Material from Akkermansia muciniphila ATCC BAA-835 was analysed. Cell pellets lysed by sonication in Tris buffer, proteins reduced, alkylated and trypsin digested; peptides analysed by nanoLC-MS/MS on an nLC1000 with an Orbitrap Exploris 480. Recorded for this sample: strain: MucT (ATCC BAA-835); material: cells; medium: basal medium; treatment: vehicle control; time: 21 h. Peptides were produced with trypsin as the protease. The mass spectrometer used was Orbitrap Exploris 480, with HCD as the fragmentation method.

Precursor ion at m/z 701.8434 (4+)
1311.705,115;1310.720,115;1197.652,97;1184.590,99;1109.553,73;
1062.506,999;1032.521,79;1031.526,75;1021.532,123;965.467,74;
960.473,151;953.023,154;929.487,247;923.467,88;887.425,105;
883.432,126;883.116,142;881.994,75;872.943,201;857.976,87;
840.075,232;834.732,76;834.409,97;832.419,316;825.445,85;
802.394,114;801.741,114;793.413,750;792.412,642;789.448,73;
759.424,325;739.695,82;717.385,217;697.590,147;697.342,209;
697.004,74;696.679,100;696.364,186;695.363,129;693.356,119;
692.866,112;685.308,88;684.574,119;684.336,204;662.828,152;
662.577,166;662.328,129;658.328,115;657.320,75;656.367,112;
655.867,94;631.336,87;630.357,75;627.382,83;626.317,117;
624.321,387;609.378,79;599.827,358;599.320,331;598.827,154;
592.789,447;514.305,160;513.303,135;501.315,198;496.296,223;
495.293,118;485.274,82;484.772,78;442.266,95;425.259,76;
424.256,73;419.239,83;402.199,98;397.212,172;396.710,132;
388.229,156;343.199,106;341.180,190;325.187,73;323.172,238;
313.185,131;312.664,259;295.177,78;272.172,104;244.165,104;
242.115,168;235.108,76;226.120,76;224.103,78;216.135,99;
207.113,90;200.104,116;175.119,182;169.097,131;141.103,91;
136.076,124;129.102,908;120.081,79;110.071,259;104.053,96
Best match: ASKDWNNMLSGRLYHAQDSELAAAR (prob. 99%)
Mods: none
Precursor mass error: -0.5 ppm
Explained intensity: 28%
Bonds covered: 14 of 24
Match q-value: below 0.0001
From protein: Acetyltransferase (Amuc_0384, B2UNB1)
Location: 2-26
Order not shown by the fragments: A1-S2, N6-M8, S10-H15
Peaks accounted for:
* 104.05 = imm. M
* 110.07 = imm. H
* 136.08 = imm. Y
* 175.12 = y_1
* 388.23 = y_4
* 402.20 = b_4
* 501.32 = y_5
* 630.36 = y_6
* 657.32 = y_12-H2O++
* 658.33 = b_17+++
* 662.33 = y_23++++
* 662.58 = y_23++++ iso1
* 662.83 = y_23++++ iso2
* 697.34 = precursor-H2O++++
* 697.59 = precursor-NH3++++
* 717.39 = y_7
* 739.70 = y_20+++
* 792.41 = y_14-NH3++
* 801.74 = y_21+++
* 832.42 = y_8
* 840.08 = y_22+++
* 872.94 = y_16++
* 887.43 = b_15++
* 929.49 = y_17++
* 960.47 = y_9
* 1031.53 = y_10
* 1032.52 = y_10 iso1